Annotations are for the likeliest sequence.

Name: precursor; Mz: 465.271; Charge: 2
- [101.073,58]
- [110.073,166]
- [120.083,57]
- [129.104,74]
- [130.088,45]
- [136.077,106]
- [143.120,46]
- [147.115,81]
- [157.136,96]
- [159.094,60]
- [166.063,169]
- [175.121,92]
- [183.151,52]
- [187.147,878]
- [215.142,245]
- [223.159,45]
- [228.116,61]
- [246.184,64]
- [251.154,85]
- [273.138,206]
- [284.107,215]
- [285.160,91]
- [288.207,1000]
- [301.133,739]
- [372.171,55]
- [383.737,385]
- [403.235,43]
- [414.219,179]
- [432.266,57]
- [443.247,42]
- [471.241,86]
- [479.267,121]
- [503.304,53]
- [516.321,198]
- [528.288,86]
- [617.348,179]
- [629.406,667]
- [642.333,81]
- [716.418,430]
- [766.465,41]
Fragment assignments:
175.121	y1 +R
288.207	y2 +L
403.235	y3 +D
516.321	y4 +L
629.406	y5 +L
766.465	y6 +H
383.737	y6²⁺
301.133	b2 +YH
414.219	b3 +L
642.333	b5 +LD
273.138	a2
223.159	int HL-CO
251.154	int HL
479.267	int HLLD
110.073	H immonium
136.077	Y immonium
Best hit: YHLLDLR [0.99]
Modifications: none
Calculated mass: 928.5131 Da
Intensity explained: 56%
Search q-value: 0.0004
Precursor neutral mass: 928.527 Da
Cleavage: one end was not made by the enzyme

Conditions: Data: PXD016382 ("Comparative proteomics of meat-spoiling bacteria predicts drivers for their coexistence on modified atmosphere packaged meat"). Recorded for this sample: material: bacterial cells; medium: meat simulation medium; time: exponential growth phase. Proteins were cut into peptides with trypsin. MS/MS on Q Exactive HF-X, fragmentation by HCD.